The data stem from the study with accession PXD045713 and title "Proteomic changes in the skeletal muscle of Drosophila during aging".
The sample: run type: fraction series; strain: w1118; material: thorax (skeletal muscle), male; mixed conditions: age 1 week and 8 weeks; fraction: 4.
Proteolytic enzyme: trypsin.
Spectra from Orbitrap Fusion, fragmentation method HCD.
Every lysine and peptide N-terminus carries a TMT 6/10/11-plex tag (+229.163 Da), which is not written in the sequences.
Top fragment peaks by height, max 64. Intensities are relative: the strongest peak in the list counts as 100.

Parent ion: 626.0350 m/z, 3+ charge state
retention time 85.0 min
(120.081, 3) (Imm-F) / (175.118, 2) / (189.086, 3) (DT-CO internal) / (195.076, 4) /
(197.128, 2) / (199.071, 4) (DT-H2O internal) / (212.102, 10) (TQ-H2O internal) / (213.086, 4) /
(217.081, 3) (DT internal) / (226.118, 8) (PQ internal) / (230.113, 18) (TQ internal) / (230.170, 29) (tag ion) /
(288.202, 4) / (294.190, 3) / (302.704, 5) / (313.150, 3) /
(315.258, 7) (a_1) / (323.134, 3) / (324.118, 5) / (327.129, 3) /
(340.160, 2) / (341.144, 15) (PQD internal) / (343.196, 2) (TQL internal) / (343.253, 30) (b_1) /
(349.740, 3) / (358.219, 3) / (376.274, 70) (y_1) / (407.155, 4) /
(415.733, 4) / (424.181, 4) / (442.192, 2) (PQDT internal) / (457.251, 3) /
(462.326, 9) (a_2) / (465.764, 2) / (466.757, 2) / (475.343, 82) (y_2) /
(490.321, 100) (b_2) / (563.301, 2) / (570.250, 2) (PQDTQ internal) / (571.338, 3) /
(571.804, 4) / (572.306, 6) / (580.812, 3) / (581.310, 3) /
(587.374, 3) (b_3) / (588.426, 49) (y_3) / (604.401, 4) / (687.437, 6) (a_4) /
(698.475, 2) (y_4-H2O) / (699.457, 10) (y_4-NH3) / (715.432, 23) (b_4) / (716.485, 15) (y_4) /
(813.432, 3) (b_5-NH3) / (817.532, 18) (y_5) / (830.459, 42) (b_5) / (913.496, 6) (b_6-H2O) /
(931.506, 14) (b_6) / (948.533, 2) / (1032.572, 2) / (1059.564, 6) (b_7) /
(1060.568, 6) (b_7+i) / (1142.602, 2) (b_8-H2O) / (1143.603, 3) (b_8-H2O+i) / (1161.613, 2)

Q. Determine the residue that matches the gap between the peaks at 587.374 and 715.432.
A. The two peaks differ by 128.058; this matches glutamine (Q), residue mass 128.059.

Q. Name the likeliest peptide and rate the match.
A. LFPQDTQTQLVK
Match confidence: 99%